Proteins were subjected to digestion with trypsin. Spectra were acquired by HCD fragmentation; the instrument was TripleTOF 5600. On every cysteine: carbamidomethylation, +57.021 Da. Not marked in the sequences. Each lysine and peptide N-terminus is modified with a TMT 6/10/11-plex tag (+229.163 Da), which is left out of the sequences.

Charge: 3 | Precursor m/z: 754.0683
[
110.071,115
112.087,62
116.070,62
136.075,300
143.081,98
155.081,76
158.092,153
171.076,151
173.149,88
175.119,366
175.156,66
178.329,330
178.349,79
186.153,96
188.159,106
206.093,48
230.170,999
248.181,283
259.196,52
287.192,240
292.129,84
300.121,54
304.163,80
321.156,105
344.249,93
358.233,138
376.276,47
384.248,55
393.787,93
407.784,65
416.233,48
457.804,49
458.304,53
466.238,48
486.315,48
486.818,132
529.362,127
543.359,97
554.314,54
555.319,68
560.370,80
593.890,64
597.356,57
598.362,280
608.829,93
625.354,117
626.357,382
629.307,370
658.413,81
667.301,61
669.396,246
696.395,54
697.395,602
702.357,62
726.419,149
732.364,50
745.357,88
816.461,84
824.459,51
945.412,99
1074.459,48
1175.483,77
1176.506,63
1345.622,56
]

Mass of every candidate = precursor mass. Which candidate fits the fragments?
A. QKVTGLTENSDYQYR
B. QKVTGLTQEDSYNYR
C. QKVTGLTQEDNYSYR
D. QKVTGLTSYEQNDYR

Answer: A
Compare the matched b and y ions: 15 for A, 10 for B, 10 for C and 10 for D.

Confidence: high
Explained peaks: {"y1 +R": 175.12, "y3 +QY": 466.24, "y4 +Y": 629.31, "y7 +NSD": 945.41, "y8 +E": 1074.46, "y9 +T": 1175.48, "y11 +GL": 1345.62, "b1 +Q": 358.23, "b3 2+ +KV": 407.78, "b4 2+ +T": 458.30, "b5 2+ +G": 486.82, "b6 2+ +L": 543.36, "b7 2+ +T": 593.89, "b8 2+ +E": 658.41, "b11 2+ +NSD": 816.46, "y1-NH3": 158.09, "y2-NH3": 321.16, "imm(R-NH3)": 112.09, "imm(Y)": 136.08, "tag ion": 230.17}